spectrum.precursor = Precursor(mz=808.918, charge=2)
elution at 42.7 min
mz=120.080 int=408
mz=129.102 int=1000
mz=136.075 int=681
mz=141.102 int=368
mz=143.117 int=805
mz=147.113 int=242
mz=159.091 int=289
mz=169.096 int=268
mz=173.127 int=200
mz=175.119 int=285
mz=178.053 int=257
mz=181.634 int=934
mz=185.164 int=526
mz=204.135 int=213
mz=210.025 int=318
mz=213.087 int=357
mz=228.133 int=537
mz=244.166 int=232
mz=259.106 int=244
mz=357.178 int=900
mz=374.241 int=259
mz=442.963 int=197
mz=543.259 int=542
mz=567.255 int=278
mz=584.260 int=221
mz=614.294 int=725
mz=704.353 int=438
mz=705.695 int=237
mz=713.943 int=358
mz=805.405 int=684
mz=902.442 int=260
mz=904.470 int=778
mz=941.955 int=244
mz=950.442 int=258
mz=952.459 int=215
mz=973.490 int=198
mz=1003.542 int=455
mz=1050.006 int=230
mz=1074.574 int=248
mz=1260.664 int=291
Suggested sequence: (cam)-LGEWAVVTGGTDGIGK, moderate
Peaks accounted for:
- 129.102: y1-H2O
- 357.178: b3
- 143.117: a1
- 904.470: y10
- 614.294: b5
- 805.405: y9
- 543.259: b4
- 228.133: b2
- 1003.542: y11
- 704.353: y8
- 1260.664: y13
- 159.091: imm(W)
- 374.241: y4
- 1074.574: y12
- 147.113: y1
- 204.135: y2

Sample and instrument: Species sampled: Mus musculus. The sample: material: keratinocytes; genotype: Cre-inducible TurboID-MAP3K1 transgenic. Proteins were proteolysed with trypsin. Instrument: Orbitrap Eclipse, HCD.